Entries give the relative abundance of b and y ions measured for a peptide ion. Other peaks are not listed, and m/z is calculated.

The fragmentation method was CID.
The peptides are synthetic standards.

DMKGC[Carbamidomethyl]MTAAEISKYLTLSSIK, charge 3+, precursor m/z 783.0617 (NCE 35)
247.0747	1 "b2"
260.1969	3 "y2"
274.1761	1 "y5(2+)"
347.2289	3 "y3"
362.1348	1 "b6(2+)"
375.1697	3 "b3"
381.2420	2 "y7(2+)"
432.1911	5 "b4"
434.2609	4 "y4"
448.1772	2 "b8(2+)"
483.6957	1 "b9(2+)"
547.3450	4 "y5"
548.2170	4 "b10(2+)"
570.3372	4 "y10(2+)"
592.2218	7 "b5"
626.8792	10 "y11(2+)"
648.2751	15 "b12(2+)"
648.3926	15 "y6"
691.4005	5 "y12(2+)"
712.3226	6 "b13(2+)"
723.2623	7 "b6"
726.9191	14 "y13(2+)"
761.4767	32 "y7"
762.4376	24 "y14(2+)"
793.8542	3 "b14(2+)"
812.9614	10 "y15(2+)"
850.3962	4 "b15(2+)"
878.4817	16 "y16(2+)"
895.3470	7 "b8"
924.5400	27 "y8"
957.4621	14 "b17(2+)"
958.4970	19 "y17(2+)"
966.3842	8 "b9"
987.0078	100 "y18(2+)"
1000.9781	3 "b18(2+)"
1044.4941	15 "b19(2+)"
1051.0552	16 "y19(2+)"
1052.6350	11 "y9"
1095.4268	8 "b10"
1101.0361	6 "b20(2+)"
1116.5754	3 "y20(2+)"
1139.6670	10 "y10"
1208.5109	9 "b11"
1252.7511	3 "y11"
1295.5428	3 "b12"
1381.7937	2 "y12"
1423.6378	1 "b13"
1452.8308	1 "y13"
1523.8679	1 "y14"
1586.7012	1 "b14"
1624.9156	1 "y15"
1800.8329	1 "b16"

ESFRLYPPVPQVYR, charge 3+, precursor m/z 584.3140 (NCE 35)
175.1190	1 "y1"
217.0819	1 "b2"
260.6294	1 "b4(2+)"
317.1714	1 "b5(2+)"
331.6847	83 "y5(2+)"
338.1823	3 "y2"
381.2189	1 "y6(2+)"
398.7030	10 "b6(2+)"
429.7452	2 "y7(2+)"
437.2507	9 "y3"
447.2294	21 "b7(2+)"
478.2716	79 "y8(2+)"
495.7558	14 "b8(2+)"
545.2900	100 "b9(2+)"
565.3093	6 "y4"
593.8164	1 "b10(2+)"
616.3453	5 "y10(2+)"
633.3355	2 "b5"
657.8457	1 "b11(2+)"
662.3621	79 "y5"
694.3959	1 "y11(2+)"
707.3799	1 "b12(2+)"
761.4304	4 "y6"
767.9301	3 "y12(2+)"
788.9116	1 "b13(2+)"
796.3988	42 "b6"
811.4461	1 "y13(2+)"
858.4832	17 "y7"
893.4516	1 "b7"
955.5359	15 "y8"
1089.5728	22 "b9"

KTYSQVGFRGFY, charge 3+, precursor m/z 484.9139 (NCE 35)
182.0812	23 "y1"
197.1103	1 "b3(2+)"
230.1499	1 "b2"
304.6556	6 "b5(2+)"
329.1496	4 "y2"
345.1739	7 "y5(2+)"
354.1898	19 "b6(2+)"
373.6847	33 "y6(2+)"
382.7005	19 "b7(2+)"
386.1711	4 "y3"
393.2133	2 "b3"
423.2189	15 "y7(2+)"
480.2453	1 "b4"
530.7642	1 "y9(2+)"
534.2853	8 "b9(2+)"
542.2722	4 "y4"
608.3038	41 "b5"
612.2958	2 "y10(2+)"
636.3302	100 "b11(2+)"
662.8196	5 "y11(2+)"
689.3406	16 "y5"
707.3723	12 "b6"
746.3621	53 "y6"
764.3937	2 "b7"
845.4304	5 "y7"
973.4890	1 "y8"
1060.5210	1 "y9"

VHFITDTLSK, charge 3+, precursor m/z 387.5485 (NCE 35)
147.1128	13 "y1"
174.1181	3 "y3(2+)"
224.6419	29 "y4(2+)"
234.1448	36 "y2"
237.1346	27 "b2"
249.1472	7 "b4(2+)"
282.1554	38 "y5(2+)"
299.6710	100 "b5(2+)"
332.6792	28 "y6(2+)"
347.2289	50 "y3"
357.1845	40 "b6(2+)"
384.2030	4 "b3"
389.2213	1 "y7(2+)"
407.7083	49 "b7(2+)"
448.2766	49 "y4"
462.7555	3 "y8(2+)"
464.2504	31 "b8(2+)"
497.2871	72 "b4"
507.7664	8 "b9(2+)"
531.2849	8 "y9(2+)"
563.3035	74 "y5"
598.3348	25 "b5"
664.3512	12 "y6"
713.3617	13 "b6"
814.4094	5 "b7"

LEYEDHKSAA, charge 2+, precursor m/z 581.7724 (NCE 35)
243.1339	29 "b2"
248.1241	3 "y3"
257.1426	1 "y5(2+)"
314.6561	1 "y6(2+)"
376.2191	10 "y4"
379.1774	1 "y7(2+)"
406.1973	6 "b3"
458.2140	3 "b7(2+)"
460.7090	100 "y8(2+)"
501.7300	13 "b8(2+)"
513.2780	20 "y5"
525.2303	16 "y9(2+)"
535.2399	3 "b4"
537.2485	44 "b9(2+)"
628.3049	19 "y6"
650.2668	8 "b5"
757.3475	16 "y7"
787.3257	7 "b6"
915.4207	13 "b7"
920.4108	45 "y8"
1002.4527	2 "b8"
1049.4534	2 "y9"
1073.4899	1 "b9"

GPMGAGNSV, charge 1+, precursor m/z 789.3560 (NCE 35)
286.1220	7 "b3"
319.1612	4 "y3"
343.1435	4 "b4"
376.1827	5 "y4"
414.1806	99 "b5"
447.2198	34 "y5"
471.2020	65 "b6"
504.2412	100 "y6"
585.2449	61 "b7"
635.2817	49 "y7"
672.2770	74 "b8"
732.3345	16 "y8"

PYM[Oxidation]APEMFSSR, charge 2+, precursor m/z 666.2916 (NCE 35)
261.1234	11 "b2"
262.1510	2 "y2"
314.1496	1 "y5(2+)"
349.1830	4 "y3"
408.1588	28 "b3"
427.1973	3 "y7(2+)"
462.7158	1 "y8(2+)"
479.1959	27 "b4"
496.2514	7 "y4"
536.2335	6 "y9(2+)"
576.2487	2 "b5"
617.7652	14 "y10(2+)"
627.2919	7 "y5"
705.2913	3 "b6"
756.3345	3 "y6"
836.3317	4 "b7"
853.3873	100 "y7"
924.4244	55 "y8"
983.4001	4 "b8"
1070.4321	1 "b9"
1071.4598	44 "y9"
1157.4642	1 "b10"
1234.5231	4 "y10"

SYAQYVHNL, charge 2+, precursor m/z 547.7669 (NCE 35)
241.6397	1 "y4(2+)"
246.1448	3 "y2"
251.1026	41 "b2"
322.1397	21 "b3"
323.1714	3 "y5(2+)"
383.2037	49 "y3"
387.2007	2 "y6(2+)"
422.7192	20 "y7(2+)"
425.1981	1 "b7(2+)"
450.1983	16 "b4"
482.2196	54 "b8(2+)"
482.2722	54 "y4"
504.2509	7 "y8(2+)"
613.2617	18 "b5"
645.3355	59 "y5"
712.3301	26 "b6"
773.3940	33 "y6"
844.4312	100 "y7"
849.3890	6 "b7"
963.4319	5 "b8"
1007.4945	1 "y8"

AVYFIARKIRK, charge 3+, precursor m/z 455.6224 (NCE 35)
147.1128	1 "y1"
171.1128	6 "b2"
208.6526	1 "y3(2+)"
272.7001	1 "y4(2+)"
303.2139	1 "y2"
334.1761	2 "b3"
350.7507	1 "y5(2+)"
386.2692	2 "y6(2+)"
411.2371	1 "b7(2+)"
416.2980	1 "y3"
442.8112	6 "y7(2+)"
475.2845	1 "b8(2+)"
481.2445	1 "b4"
516.3455	18 "y8(2+)"
531.8266	1 "b9(2+)"
544.3929	1 "y4"
594.3286	1 "b5"
597.8771	100 "y9(2+)"
609.8771	1 "b10(2+)"
647.4113	4 "y10(2+)"
665.3657	1 "b6"
771.5312	1 "y6"
821.4669	1 "b7"

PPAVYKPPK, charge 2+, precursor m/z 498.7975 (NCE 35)
147.1128	1 "y1"
195.1128	6 "b2"
244.1656	7 "y2"
266.1499	5 "b3"
316.6920	1 "y5(2+)"
328.6920	1 "b6(2+)"
341.2183	33 "y3"
365.2183	14 "b4"
366.2262	4 "y6(2+)"
377.2183	12 "b7(2+)"
401.7447	4 "y7(2+)"
425.7447	17 "b8(2+)"
450.2711	100 "y8(2+)"
469.3133	6 "y4"
528.2817	8 "b5"
632.3766	16 "y5"
656.3766	35 "b6"
731.4450	13 "y6"
753.4294	5 "b7"
802.4822	16 "y7"
850.4822	3 "b8"
899.5349	14 "y8"

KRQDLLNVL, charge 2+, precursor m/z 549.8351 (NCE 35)
231.1703	3 "y2"
285.2033	2 "b2"
321.1901	1 "b5(2+)"
345.2133	2 "y3"
377.7321	4 "b6(2+)"
413.2619	4 "b3"
434.7536	17 "b7(2+)"
458.2973	2 "y4"
484.2878	100 "b8(2+)"
485.7876	1 "y8(2+)"
528.2889	14 "b4"
571.3813	2 "y5"
641.3729	8 "b5"
686.4083	1 "y6"
754.4570	20 "b6"
814.4669	1 "y7"
868.4999	7 "b7"
967.5684	1 "b8"
970.5680	2 "y8"